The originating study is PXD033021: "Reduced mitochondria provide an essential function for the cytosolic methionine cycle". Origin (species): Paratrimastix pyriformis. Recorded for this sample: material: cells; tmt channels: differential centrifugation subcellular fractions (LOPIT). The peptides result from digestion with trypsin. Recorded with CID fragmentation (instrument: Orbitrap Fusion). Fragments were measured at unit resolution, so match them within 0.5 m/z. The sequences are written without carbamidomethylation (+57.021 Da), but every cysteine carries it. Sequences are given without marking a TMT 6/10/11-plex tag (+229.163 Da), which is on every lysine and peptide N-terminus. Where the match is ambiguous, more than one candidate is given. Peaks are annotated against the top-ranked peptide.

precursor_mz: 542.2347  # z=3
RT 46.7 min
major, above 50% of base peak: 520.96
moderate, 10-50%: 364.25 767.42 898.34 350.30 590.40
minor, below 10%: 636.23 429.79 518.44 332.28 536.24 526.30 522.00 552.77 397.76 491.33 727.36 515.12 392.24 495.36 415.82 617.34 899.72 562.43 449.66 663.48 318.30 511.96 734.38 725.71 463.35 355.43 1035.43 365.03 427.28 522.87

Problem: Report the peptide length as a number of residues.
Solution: Length: 11 residues.

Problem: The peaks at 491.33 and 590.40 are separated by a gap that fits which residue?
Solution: The spacing comes out at 99.07. That corresponds to valine (V), residue mass 99.07.

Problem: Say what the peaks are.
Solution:
  364.25 b4²⁺
  392.24 y3
  429.79 b5²⁺
  491.33 b2
  495.36 b6²⁺
  518.44 y8²⁺
  536.24 p-H2O³⁺
  552.77 b7²⁺
  562.43 a3
  590.40 b3
  617.34 b8²⁺
  636.23 y5
  727.36 b4
  767.42 y6
  898.34 y7
  1035.43 y8

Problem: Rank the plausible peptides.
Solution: NM(ox)VHMMDECGR (prob. 0.99)